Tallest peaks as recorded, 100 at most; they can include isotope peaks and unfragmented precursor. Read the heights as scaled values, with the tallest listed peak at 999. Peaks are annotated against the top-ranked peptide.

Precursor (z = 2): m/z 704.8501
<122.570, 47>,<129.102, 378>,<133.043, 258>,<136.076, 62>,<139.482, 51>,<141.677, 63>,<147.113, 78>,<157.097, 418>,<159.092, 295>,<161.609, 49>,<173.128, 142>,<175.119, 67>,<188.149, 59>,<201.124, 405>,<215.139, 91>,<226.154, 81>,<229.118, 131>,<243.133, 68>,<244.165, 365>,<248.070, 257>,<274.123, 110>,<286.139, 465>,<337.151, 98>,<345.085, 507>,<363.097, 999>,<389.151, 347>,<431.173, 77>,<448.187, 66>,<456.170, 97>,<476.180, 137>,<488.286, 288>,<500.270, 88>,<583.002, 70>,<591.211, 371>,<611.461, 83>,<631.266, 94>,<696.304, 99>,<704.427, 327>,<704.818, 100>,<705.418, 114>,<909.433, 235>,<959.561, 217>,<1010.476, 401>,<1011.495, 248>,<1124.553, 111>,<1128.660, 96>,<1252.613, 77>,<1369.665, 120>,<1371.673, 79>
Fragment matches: 147.11 y1, 244.17 y2, 488.29 y4, 909.43 y7, 1010.48 y8, 1252.61 y10, 157.10 b1, 286.14 b2, 500.27 b4, 226.15 y2-18, 129.10 a1, 133.04 immonium C(cam)
Ranking:
  (carb)-LEITNC(cam)FPFPK	90%
Modifications: carbamylation on the N-terminus and carbamidomethylation on C6; Formula: C65H97N15O18S; Theoretical neutral mass: 1407.6857 Da; Share of listed intensity explained: 33%; Bond coverage: 7 of 10; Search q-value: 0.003; Order not fixed by the main ion series: N5-F7, P8-F9

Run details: Species in the dataset: Spodoptera frugiperda and Trichoplusia ni. Recorded for this sample: strain: High Five; material: cells; extract: tryptic peptides, high pH reversed-phase prefractionated; method: MaxQuant Andromeda peak list, HCD FTMS. The digest was prepared with trypsin. Fragment peaks have been charge-reduced to 1+ wherever their charge could be determined.